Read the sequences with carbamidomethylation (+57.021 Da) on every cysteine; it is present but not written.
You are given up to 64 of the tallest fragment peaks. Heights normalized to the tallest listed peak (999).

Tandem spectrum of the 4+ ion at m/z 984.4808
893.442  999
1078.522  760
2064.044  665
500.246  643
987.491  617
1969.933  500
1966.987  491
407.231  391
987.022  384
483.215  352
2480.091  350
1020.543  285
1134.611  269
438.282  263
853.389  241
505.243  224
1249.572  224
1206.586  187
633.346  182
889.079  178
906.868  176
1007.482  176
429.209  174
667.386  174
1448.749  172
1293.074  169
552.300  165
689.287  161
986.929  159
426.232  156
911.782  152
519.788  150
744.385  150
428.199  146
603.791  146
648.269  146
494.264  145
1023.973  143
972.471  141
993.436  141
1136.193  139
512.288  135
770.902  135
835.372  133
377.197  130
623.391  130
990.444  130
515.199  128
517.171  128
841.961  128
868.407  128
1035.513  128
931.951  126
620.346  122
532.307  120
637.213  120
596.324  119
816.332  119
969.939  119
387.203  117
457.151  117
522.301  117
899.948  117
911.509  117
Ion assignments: y3+ +PYK at 407.231, y4+ +S at 494.264, y9+ at 893.442, y10+ +N at 1007.482, y11+ +A at 1078.522, y12+ +Q at 1206.586, y12++ at 603.791, b4+ at 429.209, b5+ +A at 500.246, y10-NH3+ at 990.444, y25-NH3+ at 2480.091, b5-NH3+ at 483.215, b10-H2O+ at 1020.543, b11-NH3+ at 1134.611
Possible sequences:
  TVNNAPNLLTLSISNQSANSGCSTGNLQANPSGGTSPYK | possible
Observed mass: 3933.894 Da

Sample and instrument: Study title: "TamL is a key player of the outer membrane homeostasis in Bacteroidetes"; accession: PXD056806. Material from Flavobacterium johnsoniae was analysed. Sample details: medium: CYE medium. The enzyme used for digestion was trypsin. The experiment used timsTOF Pro as its mass spectrometer.